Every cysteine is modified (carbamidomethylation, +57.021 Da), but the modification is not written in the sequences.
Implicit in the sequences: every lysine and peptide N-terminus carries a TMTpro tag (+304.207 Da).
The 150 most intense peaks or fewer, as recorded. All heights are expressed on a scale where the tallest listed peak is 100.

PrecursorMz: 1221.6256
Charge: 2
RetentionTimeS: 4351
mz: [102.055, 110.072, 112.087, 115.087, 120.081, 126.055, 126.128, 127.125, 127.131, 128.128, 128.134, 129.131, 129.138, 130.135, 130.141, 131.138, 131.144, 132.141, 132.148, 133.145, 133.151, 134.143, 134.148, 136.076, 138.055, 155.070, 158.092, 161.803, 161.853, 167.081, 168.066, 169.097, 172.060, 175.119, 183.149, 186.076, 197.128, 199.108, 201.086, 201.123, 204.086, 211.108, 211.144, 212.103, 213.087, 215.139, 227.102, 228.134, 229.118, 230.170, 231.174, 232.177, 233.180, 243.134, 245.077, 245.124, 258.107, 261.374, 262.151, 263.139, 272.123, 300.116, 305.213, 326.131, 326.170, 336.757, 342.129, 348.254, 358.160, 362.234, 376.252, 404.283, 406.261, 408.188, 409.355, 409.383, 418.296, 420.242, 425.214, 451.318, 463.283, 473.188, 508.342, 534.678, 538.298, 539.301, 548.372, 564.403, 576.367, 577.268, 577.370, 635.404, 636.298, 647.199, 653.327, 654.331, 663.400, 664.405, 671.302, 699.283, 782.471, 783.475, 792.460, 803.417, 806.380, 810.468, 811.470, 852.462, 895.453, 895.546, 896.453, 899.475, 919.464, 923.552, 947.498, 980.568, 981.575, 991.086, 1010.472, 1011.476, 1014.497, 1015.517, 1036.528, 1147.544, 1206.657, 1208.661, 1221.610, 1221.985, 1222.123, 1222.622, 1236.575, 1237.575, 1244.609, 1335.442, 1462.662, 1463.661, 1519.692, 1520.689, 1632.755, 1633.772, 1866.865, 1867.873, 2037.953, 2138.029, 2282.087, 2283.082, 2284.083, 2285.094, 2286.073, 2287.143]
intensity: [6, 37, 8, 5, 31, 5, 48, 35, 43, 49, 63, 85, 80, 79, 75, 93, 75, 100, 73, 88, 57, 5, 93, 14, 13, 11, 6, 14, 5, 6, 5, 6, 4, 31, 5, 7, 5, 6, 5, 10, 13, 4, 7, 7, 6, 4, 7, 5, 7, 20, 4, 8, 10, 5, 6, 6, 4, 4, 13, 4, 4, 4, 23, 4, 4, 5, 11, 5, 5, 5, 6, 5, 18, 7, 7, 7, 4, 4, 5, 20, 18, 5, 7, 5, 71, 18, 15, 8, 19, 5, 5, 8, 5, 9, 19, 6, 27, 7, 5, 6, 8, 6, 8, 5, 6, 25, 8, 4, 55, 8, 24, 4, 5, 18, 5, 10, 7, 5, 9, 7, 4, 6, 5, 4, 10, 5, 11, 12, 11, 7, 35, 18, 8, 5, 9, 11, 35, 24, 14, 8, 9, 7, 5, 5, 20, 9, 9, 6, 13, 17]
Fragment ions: 175.119 = y(1) +R, 262.151 = y(2) +S, 425.214 = y(3) +Y, 538.298 = y(4) +L, 653.327 = y(5) +D, 895.453 = y(7) +LE, 1010.472 = y(8) +D, 1236.575 = y(10) +PE, 1462.662 = y(12) +PE, 1519.692 = y(13) +G, 1866.865 = y(16) +SFL, 406.261 = b(1) +T, 463.283 = b(2) +G, 576.367 = b(3) +L, 663.400 = b(4) +S, 810.468 = b(5) +F, 923.552 = b(6) +L, 980.568 = b(7) +G, 158.092 = y(1)-NH3, 245.124 = y(2)-NH3, 408.188 = y(3)-NH3, 636.298 = y(5)-NH3, 792.460 = b(5)-H2O, 548.372 = a(3), 635.404 = a(4), 782.471 = a(5), 199.108 = PE-CO internal, 201.123 = LS internal, 215.139 = LE-CO internal, 227.102 = PE internal, 229.118 = DL internal, 243.134 = LE internal, 245.077 = ED internal, 342.129 = PED internal, 358.160 = EDL internal, 473.188 = DLED internal, 699.283 = PEDLED internal, 102.055 = imm(E), 112.087 = imm(R-NH3), 120.081 = imm(F), 136.076 = imm(Y), 305.213 = cleaved tag, 126.128 = reporter ion, 127.125 = reporter ion, 127.131 = reporter ion, 128.128 = reporter ion, 128.134 = reporter ion, 129.131 = reporter ion, 129.138 = reporter ion, 130.135 = reporter ion, 130.141 = reporter ion, 131.138 = reporter ion, 131.144 = reporter ion, 132.141 = reporter ion, 132.148 = reporter ion, 133.145 = reporter ion, 133.151 = reporter ion, 134.143 = reporter ion, 134.148 = reporter ion, 539.301 = y(4) 13C, 577.370 = b(3) 13C, 654.331 = y(5) 13C, 664.405 = b(4) 13C, 783.475 = a(5) 13C, 811.470 = b(5) 13C, 896.453 = y(7) 13C, 981.575 = b(7) 13C, 1011.476 = y(8) 13C, 1237.575 = y(10) 13C, 1463.661 = y(12) 13C, 1520.689 = y(13) 13C, 1867.873 = y(16) 13C
Top hit: TGLSFLGPEPEDLEDLYSR, probability 99%
Formula: C103[13C]7H169N23[15N]2O37
Theoretical neutral mass: 2441.2287 Da
Cleavages seen: 15 of 18
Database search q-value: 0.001
Organism: Homo sapiens
Neutral mass: 2441.237 Da
Residues the ladder does not order: P8-E9, P10-E11, L13-E14

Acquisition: Sample species: Homo sapiens. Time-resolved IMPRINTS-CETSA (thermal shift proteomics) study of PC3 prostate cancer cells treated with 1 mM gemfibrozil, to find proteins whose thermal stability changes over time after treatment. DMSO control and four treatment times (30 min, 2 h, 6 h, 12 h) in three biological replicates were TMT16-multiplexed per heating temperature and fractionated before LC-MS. PC3 cells treated with gemfibrozil or DMSO, heat-challenged at several temperatures, soluble proteins digested, TMT16 labelled and pooled per temperature, fractionated offline, analysed on a Q Exactive. Sample details: strain: PC3; fraction: 8. The peptides come from proteins digested with trypsin. These are HCD spectra acquired on Q Exactive.